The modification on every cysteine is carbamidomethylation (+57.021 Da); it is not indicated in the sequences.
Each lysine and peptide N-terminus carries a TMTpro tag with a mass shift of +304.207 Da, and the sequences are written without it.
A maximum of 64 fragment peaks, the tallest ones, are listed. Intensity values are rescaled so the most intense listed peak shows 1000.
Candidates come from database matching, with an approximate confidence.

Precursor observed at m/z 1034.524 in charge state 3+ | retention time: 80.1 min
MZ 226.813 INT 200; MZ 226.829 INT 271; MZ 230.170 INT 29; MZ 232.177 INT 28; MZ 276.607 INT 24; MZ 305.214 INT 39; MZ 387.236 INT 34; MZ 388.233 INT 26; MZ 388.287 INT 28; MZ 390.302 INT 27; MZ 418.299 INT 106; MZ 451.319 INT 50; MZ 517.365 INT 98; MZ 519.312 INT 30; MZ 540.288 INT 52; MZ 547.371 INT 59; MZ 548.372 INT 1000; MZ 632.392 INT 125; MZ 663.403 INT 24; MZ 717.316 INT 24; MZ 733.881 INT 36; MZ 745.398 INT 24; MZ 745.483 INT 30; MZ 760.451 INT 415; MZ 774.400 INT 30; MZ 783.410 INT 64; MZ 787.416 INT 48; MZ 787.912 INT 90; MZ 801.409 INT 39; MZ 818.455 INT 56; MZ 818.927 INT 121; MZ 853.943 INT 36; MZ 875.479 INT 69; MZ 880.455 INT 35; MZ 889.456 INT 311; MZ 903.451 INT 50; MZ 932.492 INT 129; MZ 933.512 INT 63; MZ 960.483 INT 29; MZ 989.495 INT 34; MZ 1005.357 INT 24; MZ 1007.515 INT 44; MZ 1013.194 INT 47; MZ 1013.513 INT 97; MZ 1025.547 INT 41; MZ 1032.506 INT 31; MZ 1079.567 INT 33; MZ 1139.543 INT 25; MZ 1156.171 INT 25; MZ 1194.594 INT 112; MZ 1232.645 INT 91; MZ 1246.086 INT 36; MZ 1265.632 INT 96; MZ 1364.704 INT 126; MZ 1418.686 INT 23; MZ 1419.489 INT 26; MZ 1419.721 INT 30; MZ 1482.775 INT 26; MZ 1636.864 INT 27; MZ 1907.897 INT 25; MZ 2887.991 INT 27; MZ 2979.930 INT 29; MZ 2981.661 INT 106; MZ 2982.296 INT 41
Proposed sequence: LVDEGNFDAVTM(+15.99)AWGGGSVDPDPK
ID confidence: low
Lower-ranked matches: LVDEGNFDAVTMAW(+15.99)GGGSVDPDPK (very low)
The doubt is over which residue is modified.
From protein: ABC-type Dipeptide transport protein, periplasmic (dppA, Q6MQU9)
Residues: 423-446
Organism: Bdellovibrio bacteriovorus
Explained peaks (first sequence):
| m/z | ion |
|---|---|
| 305.214 | tag ion |
| 390.302 | a1 |
| 418.299 | b1 |
| 451.319 | y1 |
| 517.365 | b2 |
| 548.372 | y2 |
| 632.392 | b3 |
| 663.403 | y3 |
| 760.451 | y4 |
| 818.455 | b5 |
| 875.479 | y5 |
| 932.492 | b6 |
| 1079.567 | b7 |
| 1194.594 | b8 |
| 1232.645 | y10 |
| 1265.632 | b9 |
| 1364.704 | b10 |

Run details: Enzyme: trypsin. The spectra were recorded on Orbitrap Fusion Lumos.